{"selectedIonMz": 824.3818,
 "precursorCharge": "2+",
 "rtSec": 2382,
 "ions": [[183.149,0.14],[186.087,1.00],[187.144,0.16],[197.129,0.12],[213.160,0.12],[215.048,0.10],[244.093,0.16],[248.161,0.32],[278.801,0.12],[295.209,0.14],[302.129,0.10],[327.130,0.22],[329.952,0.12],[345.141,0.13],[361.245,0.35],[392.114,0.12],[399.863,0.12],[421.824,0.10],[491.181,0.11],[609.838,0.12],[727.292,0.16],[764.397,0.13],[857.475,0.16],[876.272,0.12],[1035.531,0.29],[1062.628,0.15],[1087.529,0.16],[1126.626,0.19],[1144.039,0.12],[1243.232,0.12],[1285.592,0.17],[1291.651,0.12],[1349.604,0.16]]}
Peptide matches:
  GQLDM[+15.9949]DDYGYILTK [fairly high, 90%]
Elemental formula: C72H110N16O26S | Monoisotopic mass: 1646.7498 Da | Matched intensity: 44% | Bonds covered: 6 of 13 | Source protein: Thioredoxin reductase (trxB, Q8KE48) | Protein positions: 251-264 | Species: Chlorobaculum tepidum | Precursor neutral mass: 1646.749 Da | Stretches of unproven order: G1-Q2, D4-M5, Y8-I11, T13-K14
Matched peaks:
248.161	y2 +TK
361.245	y3 +L
857.475	y7
1087.529	y9 +DD
1349.604	y11 +DM[+15.9949]
186.087	b2 +GQ
1285.592	y11-CH4SO
727.292	b7-CH4SO
491.181	internal LDM[+15.9949]D

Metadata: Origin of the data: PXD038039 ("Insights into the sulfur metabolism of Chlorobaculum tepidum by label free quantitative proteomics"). The sample is from Chlorobaculum tepidum TLS. Lysis in S-TRAP buffer, TCEP/IAA, S-TRAP digestion, C18 desalting; nanoLC (C18, 45 min gradient for globules, 180 min for cells) on Orbitrap Fusion Lumos, DDA, HCD. Sample details: material: extracellular sulfur globules; time: 40 hours post incubation. Protein cleavage by trypsin. Fragmentation | HCD.